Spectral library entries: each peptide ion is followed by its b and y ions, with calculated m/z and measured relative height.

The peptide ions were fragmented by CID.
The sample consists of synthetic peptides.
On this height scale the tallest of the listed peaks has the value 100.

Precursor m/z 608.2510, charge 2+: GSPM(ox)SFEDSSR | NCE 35
175.1190 1 y1
242.1135 1 b3
262.1510 1 y2
297.1299 1 y5(2+)
349.1830 3 y3
389.1489 1 b4
414.1801 1 y7(2+)
464.2100 3 y4
476.1810 1 b5
487.6978 1 y8(2+)
536.2242 100 y9(2+)
579.7402 2 y10(2+)
593.2526 4 y5
623.2494 1 b6
740.3210 2 y6
752.2920 1 b7
827.3530 4 y7
867.3189 1 b8
954.3510 1 b9
974.3884 1 y8
1041.3829 1 b10
1071.4412 1 y9

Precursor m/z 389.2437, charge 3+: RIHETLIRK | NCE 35
147.1128 7 y1
152.1106 1 y2(2+)
204.1293 27 b3(2+)
208.6526 3 y3(2+)
265.1947 7 y4(2+)
268.6506 83 b4(2+)
270.1924 14 b2
303.2139 11 y2
315.7185 60 y5(2+)
319.1745 89 b5(2+)
375.7165 23 b6(2+)
380.2398 74 y6(2+)
407.2514 100 b3
416.2980 63 y3
432.2585 5 b7(2+)
448.7693 8 y7(2+)
505.3113 3 y8(2+)
510.3091 47 b8(2+)
529.3820 61 y4
536.2939 31 b4
630.4297 58 y5
637.3416 10 b5
750.4257 2 b6
759.4723 7 y6
863.5098 1 b7
896.5312 1 y7

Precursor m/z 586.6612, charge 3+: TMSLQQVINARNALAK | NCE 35
166.1206 1 y3(2+)
218.1499 1 y2
233.0954 4 b2
320.1275 1 b3
331.2340 1 y3
336.7112 1 y6(2+)
372.2298 1 y7(2+)
402.2711 1 y4
429.2512 2 y8(2+)
433.2115 1 b4
485.7932 3 y9(2+)
516.3140 1 y5
535.3275 1 y10(2+)
561.2701 1 b5
599.3568 3 y11(2+)
621.8348 1 b11(2+)
663.3860 11 y12(2+)
672.4152 1 y6
689.3287 1 b6
714.3748 1 b13(2+)
719.9281 8 y13(2+)
743.4523 1 y7
763.4441 100 y14(2+)
788.3971 1 b7
806.4354 1 b15(2+)
828.9644 2 y15(2+)
857.4952 1 y8
901.4811 1 b8
970.5792 1 y9
1015.5241 1 b9
1069.6477 1 y10
1197.7062 1 y11

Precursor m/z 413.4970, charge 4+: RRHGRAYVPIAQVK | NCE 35
147.1128 9 y1
157.1084 2 b2(2+)
221.8018 1 b5(3+)
223.1421 1 y4(2+)
225.6378 1 b3(2+)
245.4809 2 b6(3+)
246.1812 7 y2
254.1486 2 b4(2+)
279.6841 1 y5(2+)
299.8353 12 b7(3+)
313.2095 3 b2
328.2105 15 y6(2+)
332.1991 1 b5(2+)
332.8581 17 b8(3+)
365.2090 56 b9(3+)
367.7177 1 b6(2+)
374.2398 3 y3
382.2328 2 y10(3+)
401.2399 7 y11(3+)
402.9037 28 b10(3+)
426.5828 46 b11(3+)
445.2769 20 y4
446.9262 5 y12(3+)
449.2494 4 b7(2+)
459.2764 1 y8(2+)
469.2690 100 b12(3+)
498.7836 19 b8(2+)
498.9599 19 y13(3+)
502.2918 15 b13(3+)
507.2899 3 b4
547.3099 4 b9(2+)
558.3610 7 y5
603.8520 22 b10(2+)
639.3705 41 b11(2+)
655.4138 14 y6
663.3910 1 b5
669.8857 3 y12(2+)
703.3998 47 b12(2+)
734.4281 1 b6
754.4822 1 y7
917.5455 1 y8
996.5598 1 b8
1093.6125 1 b9

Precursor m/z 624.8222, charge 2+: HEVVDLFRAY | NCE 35
182.0812 1 y1
253.1183 1 y2
267.1088 48 b2
335.1896 1 y5(2+)
347.1819 1 b6(2+)
366.1772 21 b3
409.2194 9 y3
420.7162 1 b7(2+)
442.2372 1 y7(2+)
465.2456 14 b4
498.7667 28 b8(2+)
534.2853 17 b9(2+)
556.2878 16 y4
556.2928 16 y9(2+)
580.2725 27 b5
669.3719 47 y5
693.3566 7 b6
784.3988 37 y6
840.4250 4 b7
883.4672 61 y7
982.5356 100 y8
996.5261 1 b8
1067.5632 1 b9
1111.5782 34 y9

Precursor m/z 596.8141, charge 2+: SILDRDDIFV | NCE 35
201.1234 4 b2
265.1547 44 y2
293.1714 1 b5(2+)
314.2074 3 b3
378.2387 2 y3
408.1983 3 b7(2+)
429.2344 1 b4
440.2140 2 y7(2+)
464.7404 11 b8(2+)
493.2657 2 y4
496.7560 10 y8(2+)
538.2745 66 b9(2+)
553.2980 8 y9(2+)
585.3355 3 b5
608.2926 1 y5
700.3624 2 b6
764.3937 1 y6
815.3893 6 b7
879.4207 6 y7
928.4734 100 b8
992.5048 15 y8
1075.5419 18 b9

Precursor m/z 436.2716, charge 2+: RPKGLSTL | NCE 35
132.1019 8 y1
220.1424 1 b4(2+)
233.1496 38 y2
254.1611 100 b2
276.6844 4 b5(2+)
320.1816 14 y3
320.2005 14 b6(2+)
358.2211 4 y7(2+)
370.7243 48 b7(2+)
382.2561 26 b3
439.2776 1 b4
490.2871 3 y5
552.3616 71 b5
618.3821 54 y6
639.3937 45 b6
715.4349 14 y7
740.4413 14 b7

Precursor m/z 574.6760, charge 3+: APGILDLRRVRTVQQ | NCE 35
169.0972 4 b2
226.1186 10 b3
275.1350 3 y2
316.1797 1 y5(2+)
339.2027 15 b4
374.2034 4 y3
418.7531 2 b8(2+)
443.7645 13 y7(2+)
452.2867 8 b5
475.2511 5 y4
496.8036 49 b9(2+)
567.3137 50 b6
578.3571 32 y9(2+)
624.3884 10 b11(2+)
631.3522 7 y5
635.8705 38 y10(2+)
674.9122 8 b12(2+)
680.3978 15 b7
692.4126 39 y11(2+)
724.4464 7 b13(2+)
730.4206 22 y6
748.9547 57 y12(2+)
777.4653 100 y13(2+)
788.4757 36 b14(2+)
825.9918 37 y14(2+)
836.4988 3 b8
886.5217 4 y7
992.6000 1 b9
1091.6683 1 b10
1270.7339 1 y10

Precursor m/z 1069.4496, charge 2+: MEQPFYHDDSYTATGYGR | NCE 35
389.1489 2 b3
395.2037 3 y3
452.2252 2 y4
486.2017 5 b4
488.2302 2 y9(2+)
553.2729 7 y5
582.2267 4 b9(2+)
603.2571 4 y11(2+)
624.3100 7 y6
633.2701 2 b5
671.7866 1 y12(2+)
707.2744 4 b11(2+)
725.3577 17 y7
753.3182 6 y13(2+)
757.7983 3 b12(2+)
793.3168 2 b13(2+)
796.3334 10 b6
826.8524 9 y14(2+)
872.3514 2 b15(2+)
875.3788 100 y15(2+)
888.4210 10 y8
933.3923 15 b7
939.4081 19 y16(2+)
975.4531 28 y9
982.3938 5 b17(2+)
1003.9294 8 y17(2+)
1048.4193 27 b8
1090.4800 20 y10
1163.4463 15 b9
1205.5070 28 y11
1250.4783 1 b10
1342.5658 47 y12
1413.5416 1 b11
1505.6292 15 y13
1514.5892 1 b12
1585.6263 4 b13
1652.6976 5 y14
1749.7504 10 y15
1906.7589 4 b16

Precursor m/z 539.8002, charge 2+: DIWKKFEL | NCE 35
229.1183 10 b2
261.1445 1 y2
272.1499 1 b4(2+)
336.1974 1 b5(2+)
408.2129 7 y3
409.7316 1 b6(2+)
415.1976 5 b3
425.7447 100 y6(2+)
474.2529 13 b7(2+)
482.2867 59 y7(2+)
543.2925 1 b4
664.4028 30 y5
671.3875 5 b5
818.4559 7 b6
850.4822 48 y6
947.4985 3 b7
963.5662 1 y7

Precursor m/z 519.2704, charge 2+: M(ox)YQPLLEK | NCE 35
147.1128 1 y1
276.1554 17 y2
300.1918 1 y5(2+)
311.1060 29 b2
364.2211 1 y6(2+)
389.2395 16 y3
439.1646 45 b3
445.7527 1 y7(2+)
502.3235 9 y4
536.2173 1 b4
599.3763 100 y5
649.3014 9 b5
727.4349 40 y6
762.3855 24 b6
890.4982 7 y7
891.4280 13 b7

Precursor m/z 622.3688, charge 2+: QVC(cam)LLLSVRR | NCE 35
175.1190 1 y1
228.1343 1 b2
331.2201 1 y2
372.2480 1 y6(2+)
388.1649 1 b3
428.7900 1 y7(2+)
430.2885 1 y3
501.2490 2 b4
508.8053 3 y8(2+)
517.3205 3 y4
535.3130 2 b9(2+)
558.3395 3 y9(2+)
614.3331 100 b5
630.4045 1 y5
727.4171 2 b6
743.4886 2 y6
814.4492 1 b7
856.5727 1 y7
913.5176 1 b8
1016.6033 2 y8
1069.6187 7 b9
1115.6718 1 y9

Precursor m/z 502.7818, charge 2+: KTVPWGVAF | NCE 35
166.0863 25 y1
230.1499 2 b2
237.1234 50 y2
306.6788 1 b5(2+)
329.2183 62 b3
335.1896 1 b6(2+)
336.1918 1 y3
384.7238 5 b7(2+)
393.2133 6 y4
420.2423 24 b8(2+)
426.2711 2 b4
579.2925 3 y5
612.3504 7 b5
669.3719 3 b6
676.3453 100 y6
768.4403 86 b7
775.4138 4 y7
839.4774 40 b8
876.4614 1 y8

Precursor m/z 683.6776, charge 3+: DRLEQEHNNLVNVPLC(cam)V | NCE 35
272.1353 1 b2
278.1169 4 y2
385.2194 1 b3
386.1852 1 b6(2+)
391.2010 1 y3
488.2537 23 y4
514.2620 1 b4
568.7576 1 b9(2+)
587.3221 2 y5
625.2996 4 b10(2+)
639.8348 1 y11(2+)
642.3206 1 b5
674.8339 6 b11(2+)
701.3651 2 y6
704.3561 1 y12(2+)
731.8553 7 b12(2+)
768.3854 1 y13(2+)
771.3632 1 b6
781.3895 100 b13(2+)
800.4335 1 y7
829.9159 1 b14(2+)
886.4579 25 b15(2+)
889.4487 1 y15(2+)
908.4221 1 b7
913.5176 1 y8
967.4993 8 y16(2+)
1022.4650 1 b8
1027.5604 1 y9
1136.5079 1 b9
1141.6034 1 y10
1249.5920 1 b10
1348.6604 1 b11
1462.7034 1 b12